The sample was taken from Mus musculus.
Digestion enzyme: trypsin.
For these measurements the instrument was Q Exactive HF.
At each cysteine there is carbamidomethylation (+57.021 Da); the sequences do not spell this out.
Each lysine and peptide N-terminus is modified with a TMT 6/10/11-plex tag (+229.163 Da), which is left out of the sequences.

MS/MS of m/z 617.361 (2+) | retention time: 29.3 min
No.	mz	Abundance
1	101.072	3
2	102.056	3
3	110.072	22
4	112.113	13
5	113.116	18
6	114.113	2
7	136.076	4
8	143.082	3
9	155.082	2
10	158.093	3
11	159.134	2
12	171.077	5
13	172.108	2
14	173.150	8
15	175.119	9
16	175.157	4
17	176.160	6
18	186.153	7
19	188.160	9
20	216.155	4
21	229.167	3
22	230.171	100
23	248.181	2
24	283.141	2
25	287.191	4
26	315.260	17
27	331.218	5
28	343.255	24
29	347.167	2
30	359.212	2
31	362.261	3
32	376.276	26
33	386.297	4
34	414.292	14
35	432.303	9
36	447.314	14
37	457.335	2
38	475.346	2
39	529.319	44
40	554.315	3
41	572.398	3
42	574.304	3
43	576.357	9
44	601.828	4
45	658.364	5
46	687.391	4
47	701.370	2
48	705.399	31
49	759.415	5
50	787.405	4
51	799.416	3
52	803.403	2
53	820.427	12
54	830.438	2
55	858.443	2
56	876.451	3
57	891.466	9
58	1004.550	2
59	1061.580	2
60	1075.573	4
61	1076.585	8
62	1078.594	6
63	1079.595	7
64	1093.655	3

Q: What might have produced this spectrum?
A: IADEEAK [confident]

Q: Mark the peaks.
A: 102.056 is immonium E | 230.171 is whole tag | 315.260 is a1 | 343.255 is b1 | 376.276 is y1 | 386.297 is a2 | 414.292 is b2 | 447.314 is y2 | 529.319 is b3 | 576.357 is y3 | 658.364 is b4 | 687.391 is y4-H2O | 705.399 is y4 | 759.415 is a5 | 787.405 is b5 | 803.403 is y5-NH3 | 820.427 is y5 | 858.443 is b6 | 891.466 is y6

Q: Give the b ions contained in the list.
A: b1, b2, b3, b4, b5 and b6.

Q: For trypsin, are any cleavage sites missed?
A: No missed sites.

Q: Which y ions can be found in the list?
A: y1, y2, y3, y4, y5 and y6.

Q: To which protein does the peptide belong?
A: WD repeat-containing protein 35 (Wdr35, Q8BND3), residues 953 to 959.